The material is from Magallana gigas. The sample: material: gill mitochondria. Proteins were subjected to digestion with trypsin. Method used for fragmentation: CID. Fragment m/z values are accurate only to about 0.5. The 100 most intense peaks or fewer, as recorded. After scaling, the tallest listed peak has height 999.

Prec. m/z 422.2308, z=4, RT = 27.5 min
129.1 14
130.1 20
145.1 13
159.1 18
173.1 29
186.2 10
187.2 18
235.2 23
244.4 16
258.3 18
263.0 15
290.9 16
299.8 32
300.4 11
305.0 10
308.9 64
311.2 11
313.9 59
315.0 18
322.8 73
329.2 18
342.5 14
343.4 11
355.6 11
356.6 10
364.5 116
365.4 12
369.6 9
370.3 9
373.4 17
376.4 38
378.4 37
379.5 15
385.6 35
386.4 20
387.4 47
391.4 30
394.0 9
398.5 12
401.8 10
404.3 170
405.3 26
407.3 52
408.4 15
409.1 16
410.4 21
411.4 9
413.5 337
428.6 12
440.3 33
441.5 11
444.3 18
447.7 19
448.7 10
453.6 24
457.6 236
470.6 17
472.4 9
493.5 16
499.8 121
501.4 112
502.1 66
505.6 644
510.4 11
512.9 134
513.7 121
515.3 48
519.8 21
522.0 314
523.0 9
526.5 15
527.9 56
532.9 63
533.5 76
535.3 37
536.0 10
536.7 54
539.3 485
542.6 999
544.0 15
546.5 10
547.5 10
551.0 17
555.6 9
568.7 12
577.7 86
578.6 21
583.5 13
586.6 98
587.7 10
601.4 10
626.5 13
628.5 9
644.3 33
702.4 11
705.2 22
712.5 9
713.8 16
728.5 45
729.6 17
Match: ATRWEEGKPVQGSLK
How sure: secure
Close rivals: none
Modified residues: none | Precursor mass error: +2.6 ppm | Matched intensity: 40% | Bond coverage: 7 of 14 | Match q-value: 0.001 | Observed mass: 1684.894 Da | Residues whose order the peaks leave open: R3-W4, G7-K8, P9-Q11, G12-K15
Labelled peaks: {"404.3": "y4", "728.5": "y7", "364.5": "y7 2+", "457.6": "y9 2+", "522.0": "y10 2+", "586.6": "y11 2+", "505.6": "y13 3+", "539.3": "y14 3+", "173.1": "b2", "644.3": "b5", "512.9": "y10-H2O 2+", "405.3": "y4 isotope", "729.6": "y7 isotope"}